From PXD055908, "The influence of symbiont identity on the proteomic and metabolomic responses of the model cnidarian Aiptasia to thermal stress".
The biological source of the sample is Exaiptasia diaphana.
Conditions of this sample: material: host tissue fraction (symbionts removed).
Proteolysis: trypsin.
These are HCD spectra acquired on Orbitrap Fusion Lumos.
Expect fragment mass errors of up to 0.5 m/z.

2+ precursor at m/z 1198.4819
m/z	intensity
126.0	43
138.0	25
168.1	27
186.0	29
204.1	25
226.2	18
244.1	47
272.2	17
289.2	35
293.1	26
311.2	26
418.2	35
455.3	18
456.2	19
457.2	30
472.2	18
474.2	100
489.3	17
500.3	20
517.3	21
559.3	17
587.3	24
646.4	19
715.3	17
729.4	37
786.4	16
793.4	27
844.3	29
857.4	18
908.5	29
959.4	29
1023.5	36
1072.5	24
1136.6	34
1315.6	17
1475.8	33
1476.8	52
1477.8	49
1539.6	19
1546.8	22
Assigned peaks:
474.2  b4
244.1  b2
1023.5  y8
289.2  y2
418.2  y3
1136.6  y9
457.2  b4-17
908.5  y7
793.4  y6
587.3  b5
517.3  y4
500.3  y4-17
456.2  b4-18
646.4  y5
1539.6  y12
857.4  b8
226.2  b2-18
272.2  y2-17
559.3  a5
715.3  b6
786.4  b7
Best candidate: NEDDIQAAC(cam)NELDDM(ox)EVENR - confident, 99%
PTMs: carbamidomethylation on C9 and oxidation on M15
Mass error: -2.0 ppm
Cleavages seen: 14 of 19
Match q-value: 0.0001
Protein: RRM domain-containing protein (A0A913XN93)
Protein's organism: Exaiptasia diaphana
Measured neutral mass: 2394.949 Da
Residues the ladder does not order: N1-E2, C9-E11, N19-R20